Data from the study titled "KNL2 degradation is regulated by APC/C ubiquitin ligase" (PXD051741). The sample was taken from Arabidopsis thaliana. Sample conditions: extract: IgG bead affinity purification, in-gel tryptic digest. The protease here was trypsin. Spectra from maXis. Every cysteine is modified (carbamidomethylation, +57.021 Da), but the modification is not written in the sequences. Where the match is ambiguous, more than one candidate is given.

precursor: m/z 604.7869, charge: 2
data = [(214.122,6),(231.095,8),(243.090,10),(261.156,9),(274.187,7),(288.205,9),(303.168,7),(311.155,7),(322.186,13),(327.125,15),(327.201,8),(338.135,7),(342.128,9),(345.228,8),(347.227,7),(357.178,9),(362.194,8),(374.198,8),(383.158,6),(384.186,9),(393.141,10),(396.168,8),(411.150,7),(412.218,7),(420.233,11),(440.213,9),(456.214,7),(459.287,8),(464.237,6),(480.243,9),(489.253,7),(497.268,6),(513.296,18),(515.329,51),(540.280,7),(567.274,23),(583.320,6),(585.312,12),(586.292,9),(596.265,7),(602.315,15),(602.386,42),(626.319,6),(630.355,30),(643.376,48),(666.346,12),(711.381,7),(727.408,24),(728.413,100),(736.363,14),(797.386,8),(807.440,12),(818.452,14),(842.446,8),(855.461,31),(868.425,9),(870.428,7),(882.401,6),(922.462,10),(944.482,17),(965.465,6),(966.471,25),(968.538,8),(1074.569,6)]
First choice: ENPAMVSFGEK
Match confidence: 0.90
Alternative assignments: none found
Elemental formula: C52H81N13O18S | Mass error: +4.1 ppm | Share of listed intensity explained: 9% | Neutral mass: 1207.559 Da
Peak identities:
480.24 → y4
567.27 → y5
596.27 → prec-NH3++
666.35 → y6
797.39 → y7
868.43 → y8
965.47 → y9